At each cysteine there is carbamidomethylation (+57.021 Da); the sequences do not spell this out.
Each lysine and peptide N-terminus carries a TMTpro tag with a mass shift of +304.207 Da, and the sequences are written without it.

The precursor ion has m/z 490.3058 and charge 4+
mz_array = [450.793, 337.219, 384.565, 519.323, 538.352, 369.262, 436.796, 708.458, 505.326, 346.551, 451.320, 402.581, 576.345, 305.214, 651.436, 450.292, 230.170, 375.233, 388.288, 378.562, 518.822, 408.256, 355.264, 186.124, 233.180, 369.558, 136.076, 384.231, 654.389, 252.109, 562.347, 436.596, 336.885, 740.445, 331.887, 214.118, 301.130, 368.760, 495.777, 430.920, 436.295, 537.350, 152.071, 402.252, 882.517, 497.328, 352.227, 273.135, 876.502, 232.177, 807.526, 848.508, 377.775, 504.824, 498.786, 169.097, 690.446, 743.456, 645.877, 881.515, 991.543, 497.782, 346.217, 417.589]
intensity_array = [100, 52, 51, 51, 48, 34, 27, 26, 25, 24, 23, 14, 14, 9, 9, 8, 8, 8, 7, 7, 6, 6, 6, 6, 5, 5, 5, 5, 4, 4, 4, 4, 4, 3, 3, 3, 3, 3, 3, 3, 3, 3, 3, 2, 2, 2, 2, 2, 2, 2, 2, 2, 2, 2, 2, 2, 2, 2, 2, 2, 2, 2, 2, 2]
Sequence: KYHNVGLSK 99%
Modified residues: only the fixed ones; Molecular formula: C71[13C]21H151N17[15N]6O22; Theoretical neutral mass: 1957.1931 Da; Precursor mass error: +0.5 ppm; Intensity explained: 63%; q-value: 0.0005; Source protein: Heterogeneous nuclear ribonucleoprotein D0 (Hnrnpd, Q60668); Position in protein: 243-251; Measured neutral mass: 1957.194 Da; Order not shown by the fragments: none
Fragment matches: y1 (451.320); y2 (538.352); y3 (651.436); y4 (708.458); y5 (807.526); b1^2+ (369.262); b2^2+ (450.793); b3^2+ (519.323); b3^3+ (346.551); b4^2+ (576.345); b4^3+ (384.565); b5^3+ (417.589); b6^2+ (654.389); b6^3+ (436.596); y4-18 (690.446); y4-17^2+ (346.217); b6-17^2+ (645.877); int(NV-28) (186.124); int(NV) (214.118); int(HN) (252.109); int(YH-28) (273.135); int(YH) (301.130); immonium Y (136.076); tag ion (305.214)

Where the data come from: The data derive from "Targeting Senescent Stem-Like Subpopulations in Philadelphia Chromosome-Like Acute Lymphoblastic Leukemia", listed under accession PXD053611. Sample species: Mus musculus. Sample conditions: run type: fraction series; material: leukemia cells from xenograft; health: CRLF2-rearranged Ph-like B-cell acute lymphoblastic leukemia; treatment: ruxolitinib in vivo; extract: TiO2 phosphopeptide enrichment; mixed channels: ruxolitinib 0, 3, 7, 28, 56 days in two xenograft models; fraction: 15. Cleaved with trypsin. Peptides were fragmented with HCD and the spectra were recorded on Q Exactive HF.